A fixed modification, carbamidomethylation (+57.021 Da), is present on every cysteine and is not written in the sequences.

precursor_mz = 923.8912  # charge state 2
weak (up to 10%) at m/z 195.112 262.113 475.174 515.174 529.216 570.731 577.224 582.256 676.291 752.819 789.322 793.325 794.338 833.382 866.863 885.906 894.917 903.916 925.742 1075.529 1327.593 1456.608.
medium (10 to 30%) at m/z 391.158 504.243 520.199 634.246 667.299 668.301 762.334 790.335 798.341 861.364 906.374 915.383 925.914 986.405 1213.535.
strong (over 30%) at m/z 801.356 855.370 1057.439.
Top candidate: NFEEGGGVAMGMYNQDK
Probability correct: 0.99
Modified residues: none | Chemical formula: C77H115N21O28S2 | Precursor error: +0.9 ppm | Source protein: Isocitrate dehydrogenase [NADP] cytoplasmic (IDH1, O75874) | Species: Homo sapiens
Interpreted peaks:
mz,ion
504.243,y4
667.299,y5
798.341,y6
855.370,y7
986.405,y8
1057.439,y9
529.216,y9++
1213.535,y11
1327.593,y13
1456.608,y14
793.325,y15++
866.863,y16++
391.158,b3
520.199,b4
577.224,b5
634.246,b6
790.335,b8
861.364,b9
762.334,a8
915.383,prec-NH3++

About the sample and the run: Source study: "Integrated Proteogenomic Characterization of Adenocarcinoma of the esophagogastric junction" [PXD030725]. Derived from Homo sapiens. The sample: material: esophagogastric junction tissue. Enzyme used for proteolysis: trypsin. These spectra were measured on autoflex.